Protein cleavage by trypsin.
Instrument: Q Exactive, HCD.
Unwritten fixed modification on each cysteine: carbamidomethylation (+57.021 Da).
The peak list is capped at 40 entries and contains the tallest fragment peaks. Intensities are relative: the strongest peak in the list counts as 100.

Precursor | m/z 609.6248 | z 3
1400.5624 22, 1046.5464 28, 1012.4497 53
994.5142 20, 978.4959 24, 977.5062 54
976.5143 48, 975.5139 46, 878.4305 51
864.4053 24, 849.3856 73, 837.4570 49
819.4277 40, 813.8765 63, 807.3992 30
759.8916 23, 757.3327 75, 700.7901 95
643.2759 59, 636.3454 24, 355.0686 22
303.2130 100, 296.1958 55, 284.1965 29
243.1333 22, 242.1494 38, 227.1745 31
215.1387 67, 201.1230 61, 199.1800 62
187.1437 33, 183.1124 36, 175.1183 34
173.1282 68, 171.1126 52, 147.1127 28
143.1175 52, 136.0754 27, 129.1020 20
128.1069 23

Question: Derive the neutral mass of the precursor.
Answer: 1825.853 Da = 3 × (m/z − 1.00728).

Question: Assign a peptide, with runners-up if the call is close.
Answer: VTLLDGSEYGCDVDKR
Match confidence: confident

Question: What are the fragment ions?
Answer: 175.1183 -> y1 | 303.2130 -> y2 | 849.3856 -> y7 | 1012.4497 -> y8 | 643.2759 -> y11²⁺ | 1400.5624 -> y12 | 700.7901 -> y12²⁺ | 757.3327 -> y13²⁺ | 813.8765 -> y14²⁺ | 864.4053 -> y15²⁺ | 201.1230 -> b2 | 183.1124 -> b2-H2O | 296.1958 -> b3-H2O | 173.1282 -> a2 | 187.1437 -> internal-TL-CO | 199.1800 -> internal-LL-CO | 215.1387 -> internal-TL | 227.1745 -> internal-LL | 136.0754 -> immonium Y

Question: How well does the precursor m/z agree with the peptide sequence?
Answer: Theory gives m/z 609.6245; the error is then +0.5 ppm.